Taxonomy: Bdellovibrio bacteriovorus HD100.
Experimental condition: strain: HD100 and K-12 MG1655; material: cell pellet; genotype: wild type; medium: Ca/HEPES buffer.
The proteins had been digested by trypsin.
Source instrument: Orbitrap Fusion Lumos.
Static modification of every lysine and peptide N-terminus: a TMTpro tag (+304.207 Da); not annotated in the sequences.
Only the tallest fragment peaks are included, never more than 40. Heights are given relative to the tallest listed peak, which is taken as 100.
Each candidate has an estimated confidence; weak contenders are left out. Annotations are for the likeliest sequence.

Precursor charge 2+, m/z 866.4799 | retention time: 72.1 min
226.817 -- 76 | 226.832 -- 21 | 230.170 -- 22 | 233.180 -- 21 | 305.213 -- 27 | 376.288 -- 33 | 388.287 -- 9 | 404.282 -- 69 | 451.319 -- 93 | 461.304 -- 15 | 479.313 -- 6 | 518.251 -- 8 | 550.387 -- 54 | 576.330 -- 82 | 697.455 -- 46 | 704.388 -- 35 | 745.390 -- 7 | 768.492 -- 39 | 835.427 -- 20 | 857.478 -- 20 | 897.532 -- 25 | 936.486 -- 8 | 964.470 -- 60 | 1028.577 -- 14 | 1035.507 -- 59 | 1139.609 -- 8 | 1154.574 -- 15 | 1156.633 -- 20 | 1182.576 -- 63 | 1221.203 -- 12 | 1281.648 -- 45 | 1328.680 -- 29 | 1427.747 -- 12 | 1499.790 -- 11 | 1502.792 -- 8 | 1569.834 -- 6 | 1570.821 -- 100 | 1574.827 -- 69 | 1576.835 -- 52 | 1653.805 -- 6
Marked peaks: 451.319: y1, 550.387: y2, 697.455: y3, 768.492: y4, 897.532: y5, 1028.577: y6, 1156.633: y7, 1328.680: y9, 404.282: b1, 461.304: b2, 576.330: b3, 704.388: b4, 835.427: b5, 964.470: b6, 1035.507: b7, 1182.576: b8, 1281.648: b9, 1139.609: y7-NH3, 376.288: a1, 1154.574: a8, 857.478: precursor-H2O^2, 305.213: intact tag
Best hit: VGDQMEAFVK
How sure: confident, 99%
Error: -4.0 ppm
Matched intensity: 66%
Protein's organism: Bdellovibrio bacteriovorus